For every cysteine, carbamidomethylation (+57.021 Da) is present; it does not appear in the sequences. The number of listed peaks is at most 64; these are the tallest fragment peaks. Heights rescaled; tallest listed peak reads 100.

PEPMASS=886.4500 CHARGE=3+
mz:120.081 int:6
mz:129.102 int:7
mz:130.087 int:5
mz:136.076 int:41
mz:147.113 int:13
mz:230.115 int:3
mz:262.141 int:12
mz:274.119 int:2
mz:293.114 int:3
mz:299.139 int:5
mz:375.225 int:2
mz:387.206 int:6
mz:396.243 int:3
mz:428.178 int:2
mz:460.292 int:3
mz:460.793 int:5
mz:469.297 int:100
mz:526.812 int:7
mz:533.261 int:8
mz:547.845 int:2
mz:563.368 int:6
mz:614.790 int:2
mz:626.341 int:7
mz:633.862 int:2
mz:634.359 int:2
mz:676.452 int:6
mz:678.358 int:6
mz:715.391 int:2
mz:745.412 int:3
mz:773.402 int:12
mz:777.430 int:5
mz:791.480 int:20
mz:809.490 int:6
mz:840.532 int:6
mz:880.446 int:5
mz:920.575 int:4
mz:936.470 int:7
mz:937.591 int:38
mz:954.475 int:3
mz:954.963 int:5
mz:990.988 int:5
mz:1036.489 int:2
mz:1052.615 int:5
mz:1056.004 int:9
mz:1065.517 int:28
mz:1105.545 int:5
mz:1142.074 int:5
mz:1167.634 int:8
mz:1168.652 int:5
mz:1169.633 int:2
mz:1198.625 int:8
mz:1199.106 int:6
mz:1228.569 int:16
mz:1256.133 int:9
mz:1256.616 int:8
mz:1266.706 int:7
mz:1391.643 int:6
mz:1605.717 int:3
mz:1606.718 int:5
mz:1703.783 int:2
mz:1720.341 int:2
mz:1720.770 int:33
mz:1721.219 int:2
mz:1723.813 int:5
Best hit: RALGNNFYEYYVDDPPRIVLDK
Estimated probability: 0.99
Chemical formula: C122H181N31O36
Calculated mass: 2656.3286 Da
Error: -0.1 ppm
Organism: Homo sapiens
Order not shown by the fragments: R1-N6, P16-V19
Identified fragments: 469.297 = y8^2, 136.076 = immonium Y, 937.591 = y8, 1720.770 = b14, 1065.517 = b9, 1228.569 = b10, 147.113 = y1, 773.402 = b7, 262.141 = y2, 1256.133 = b21^2, 1167.634 = y10, 1198.625 = b20^2, 533.261 = b9^2, 936.470 = b8, 526.812 = y9^2, 129.102 = y1-18, 1266.706 = y11, 626.341 = b6, 120.081 = immonium F, 840.532 = y7, 676.452 = internal-PPRIVL, 1391.643 = b11, 563.368 = internal-PPRIV, 387.206 = b7^2, 1142.074 = b19^2, 1052.615 = y9, 880.446 = precursor-18^3, 1606.718 = b13 iso1, 130.087 = y1-17, 920.575 = y8-17, 1605.717 = b13, 293.114 = internal-YE, 745.412 = a7, 460.292 = y8-18^2, 375.225 = y3, 614.790 = b10^2, 634.359 = y11^2 iso1, 715.391 = y12^2, 633.862 = y11^2

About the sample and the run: The sample analysed here came from Homo sapiens. Protease: trypsin. Precursor fragmentation: HCD.